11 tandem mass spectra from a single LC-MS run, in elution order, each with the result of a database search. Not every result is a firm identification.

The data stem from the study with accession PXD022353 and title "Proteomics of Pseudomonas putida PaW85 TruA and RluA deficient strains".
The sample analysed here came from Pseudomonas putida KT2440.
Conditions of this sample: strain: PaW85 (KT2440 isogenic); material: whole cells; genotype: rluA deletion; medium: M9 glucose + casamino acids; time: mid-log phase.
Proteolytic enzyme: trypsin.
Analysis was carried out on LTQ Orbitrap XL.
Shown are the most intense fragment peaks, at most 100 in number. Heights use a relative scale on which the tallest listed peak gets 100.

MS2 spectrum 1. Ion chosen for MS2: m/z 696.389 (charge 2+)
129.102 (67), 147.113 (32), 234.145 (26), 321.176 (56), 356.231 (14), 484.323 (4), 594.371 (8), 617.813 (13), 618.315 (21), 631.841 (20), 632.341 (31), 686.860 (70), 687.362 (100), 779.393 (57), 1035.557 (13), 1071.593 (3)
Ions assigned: y1 +K (147.113); y2 +S (234.145); y3 +S (321.176); y7 (779.393); y12++ (631.841); b4 (356.231); b5 +K (484.323); y1-H2O (129.102); b6-H2O (594.371); y12++ 13C (632.341)
Candidates, best first:
1. KAGVKQPVFDSSK picked at isotope +1 - 0.99
Chemical formula: C62H103N17O19
Monoisotopic mass: 1389.7616 Da

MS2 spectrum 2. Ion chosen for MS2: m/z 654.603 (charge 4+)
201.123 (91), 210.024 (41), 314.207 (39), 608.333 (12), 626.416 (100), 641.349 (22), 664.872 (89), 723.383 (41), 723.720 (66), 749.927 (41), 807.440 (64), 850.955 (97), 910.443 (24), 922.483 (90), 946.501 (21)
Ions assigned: y10++ (608.333); y11++ +I (664.872); y13++ +GI (749.927); y14++ +N[+0.9840] (807.440); y15++ +S (850.955); y20+++ (723.720); b2 +TV (201.123); b3 +I (314.207)
Candidates, best first:
1. TVIMPNGSLSN[+0.9840]GIITNTNRQPTRK picked at isotope +2 - 0.90
Chemical formula: C109H189N35O37S
Monoisotopic mass: 2612.3704 Da

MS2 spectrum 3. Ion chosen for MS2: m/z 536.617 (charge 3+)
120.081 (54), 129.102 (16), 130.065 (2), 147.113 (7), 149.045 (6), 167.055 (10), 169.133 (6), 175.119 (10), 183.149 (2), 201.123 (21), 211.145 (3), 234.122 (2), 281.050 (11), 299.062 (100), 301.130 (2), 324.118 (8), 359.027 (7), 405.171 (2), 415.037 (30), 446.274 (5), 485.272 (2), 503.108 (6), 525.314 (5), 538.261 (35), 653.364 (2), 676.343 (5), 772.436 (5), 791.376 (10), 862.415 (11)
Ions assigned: y1 +K (147.113); y7 (791.376); y8 +A (862.415); b5 (485.272); y1-H2O (129.102); y4-NH3++ (201.123); imm(F) (120.081)
Candidates, best first:
1. SGLNLFLADEEATVK picked at isotope +1 - 0.90
Chemical formula: C71H115N17O25
Monoisotopic mass: 1605.8250 Da

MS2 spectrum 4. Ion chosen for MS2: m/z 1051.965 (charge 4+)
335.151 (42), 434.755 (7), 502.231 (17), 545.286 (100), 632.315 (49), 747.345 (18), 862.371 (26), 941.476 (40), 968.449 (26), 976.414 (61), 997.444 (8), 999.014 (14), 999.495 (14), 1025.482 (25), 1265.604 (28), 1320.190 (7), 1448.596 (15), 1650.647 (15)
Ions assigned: y2 +C[+57.0215]R (335.151); y4 +PI (545.286); y5 +S (632.315); y6 +D (747.345); y7 +D (862.371); y8 +N (976.414); y12 (1448.596); y14 +SD (1650.647); b4 (502.231); b10 (1265.604); b16++ (968.449)
Candidates, best first:
1. LMQEIMAERYPASDWNIYAAQASDGDNWNDDSPIC[+57.0215]R picked at isotope +2 - 0.85
Chemical formula: C179H264N50O62S3
Monoisotopic mass: 4201.8204 Da

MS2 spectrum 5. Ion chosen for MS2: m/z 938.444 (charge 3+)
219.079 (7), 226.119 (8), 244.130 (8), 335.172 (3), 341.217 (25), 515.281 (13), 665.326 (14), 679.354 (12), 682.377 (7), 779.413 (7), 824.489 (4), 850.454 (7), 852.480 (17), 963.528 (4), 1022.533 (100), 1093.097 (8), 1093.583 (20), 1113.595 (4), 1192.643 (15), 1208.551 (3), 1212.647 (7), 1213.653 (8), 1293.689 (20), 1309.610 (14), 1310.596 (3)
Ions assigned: y5 (679.354); y10 (1208.551); y11 +T (1309.610); b2 +SM (219.079)
Candidates, best first:
1. SMEEAIAKWDITQTDDEAVHTFFK picked at isotope +1 - 0.60

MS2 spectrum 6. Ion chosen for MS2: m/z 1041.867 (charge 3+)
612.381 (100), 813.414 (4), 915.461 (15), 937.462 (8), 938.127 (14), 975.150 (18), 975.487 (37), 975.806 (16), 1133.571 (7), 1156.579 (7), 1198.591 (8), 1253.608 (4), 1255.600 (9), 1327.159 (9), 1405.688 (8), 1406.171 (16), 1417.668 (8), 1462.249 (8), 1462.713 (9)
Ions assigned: y5 (612.381); y8 +GMD (915.461); y13 (1417.668); y21++ (1133.571); y26++ (1405.688); y27+++ +L (975.150); b24++ (1255.600); y11-NH3 (1198.591); y23-NH3++ (1253.608); y27+++ 13C (975.487)
Candidates, best first:
1. VVLSAEQEGDHILLSISDDGKGMDPNILR picked at isotope +2 - 0.55

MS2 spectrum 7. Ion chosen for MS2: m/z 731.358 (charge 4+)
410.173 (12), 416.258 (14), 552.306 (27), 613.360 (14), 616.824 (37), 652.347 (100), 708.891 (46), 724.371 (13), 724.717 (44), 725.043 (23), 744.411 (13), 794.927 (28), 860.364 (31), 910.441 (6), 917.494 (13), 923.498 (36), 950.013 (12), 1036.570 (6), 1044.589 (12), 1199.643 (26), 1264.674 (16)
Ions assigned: y7++ (416.258); y11++ (552.306); y12++ +E (616.824); y13++ +A (652.347); y14++ +L (708.891); y15++ +A (744.411); y16++ +T (794.927); b9 (860.364)
Candidates, best first:
1. LGFDSPDGALEC[+57.0215]ATALAEGGSAHLVVHAR picked at isotope +1 - 0.60
2. LGFDTPDGALDC[+57.0215]ATALAEGGSAHLVVHAR picked at isotope +1 - 0.30
The evidence is split between these peptides.

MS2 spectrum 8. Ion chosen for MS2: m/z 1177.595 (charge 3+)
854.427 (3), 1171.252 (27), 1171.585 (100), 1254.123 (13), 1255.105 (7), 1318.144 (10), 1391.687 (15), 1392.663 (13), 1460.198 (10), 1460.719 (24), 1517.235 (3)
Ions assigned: y21++ (1254.123); y22++ +Q (1318.144); y23++ +F (1391.687); y24++ +H (1460.198); prec-H2O+++ (1171.252); prec-NH3+++ (1171.585)
Candidates, best first:
1. QGAQLLHFQPAGERPWLWC[+57.0215]AEQWPQVGAIR picked at isotope +1 - 0.60

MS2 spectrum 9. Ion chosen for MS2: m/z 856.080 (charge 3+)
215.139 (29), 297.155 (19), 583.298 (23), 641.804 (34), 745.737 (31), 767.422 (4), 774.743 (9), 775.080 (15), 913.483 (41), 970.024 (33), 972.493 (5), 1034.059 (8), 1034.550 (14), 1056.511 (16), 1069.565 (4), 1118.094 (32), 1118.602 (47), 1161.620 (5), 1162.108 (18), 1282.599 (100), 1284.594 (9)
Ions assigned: y5 (583.298); y7 +AL (767.422); y10 +SSD (1056.511); y12++ +PE (641.804); b2 +LT (215.139); b9 (972.493); b11 +YM[+15.9949] (1282.599)
Candidates, best first:
1. LTLNDSSLQYM[+15.9949]PESSDALGFGFR picked at isotope +2 - 0.90
Chemical formula: C112H170N28O39S
Monoisotopic mass: 2563.1901 Da

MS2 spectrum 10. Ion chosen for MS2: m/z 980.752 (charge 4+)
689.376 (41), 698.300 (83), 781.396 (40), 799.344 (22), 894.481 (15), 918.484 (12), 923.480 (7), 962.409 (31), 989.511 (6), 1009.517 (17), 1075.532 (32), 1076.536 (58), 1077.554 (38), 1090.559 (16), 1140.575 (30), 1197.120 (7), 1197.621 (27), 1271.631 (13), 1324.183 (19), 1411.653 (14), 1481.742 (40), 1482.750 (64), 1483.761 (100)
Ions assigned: y5 (698.300); y6 +T (799.344); y7 +Y (962.409); y10 +PVL (1271.631); y12 +PL (1481.742); y16++ (923.480); y20++ (1140.575); y21++ +L (1197.120); b8 (781.396); b9 +I (894.481); b10 +D (1009.517); b14 (1411.653); y21++ 13C (1197.621); y12 13C (1482.750); y12 13C2 (1483.761)
Candidates, best first:
1. HVTMVGGVIDEESGLLTYAVGGHLPLPVLYTPEHC[+57.0215]R picked at isotope +3 - 0.90
Chemical formula: C175H274N46O52S2
Monoisotopic mass: 3915.9652 Da

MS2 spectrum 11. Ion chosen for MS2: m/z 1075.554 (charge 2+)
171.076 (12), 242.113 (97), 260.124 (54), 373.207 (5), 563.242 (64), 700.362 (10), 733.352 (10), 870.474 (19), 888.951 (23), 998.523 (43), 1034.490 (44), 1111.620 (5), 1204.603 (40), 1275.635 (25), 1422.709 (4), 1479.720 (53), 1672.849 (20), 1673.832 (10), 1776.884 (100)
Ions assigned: y4 (563.242); y6 +GL (733.352); y9 +GLM (1034.490); y11 +GI (1204.603); y12 +A (1275.635); y13 +F (1422.709); y14 +G (1479.720); y17 +PSL (1776.884); y17++ (888.951); b3 +STA (260.124); b4 +L (373.207); b2-H2O (171.076); b3-H2O (242.113)
Candidates, best first:
1. STALPSLGFAGIGLMGLPMC[+57.0215]R picked at isotope +1 - 0.90
Chemical formula: C94H157N25O26S3
Monoisotopic mass: 2148.0894 Da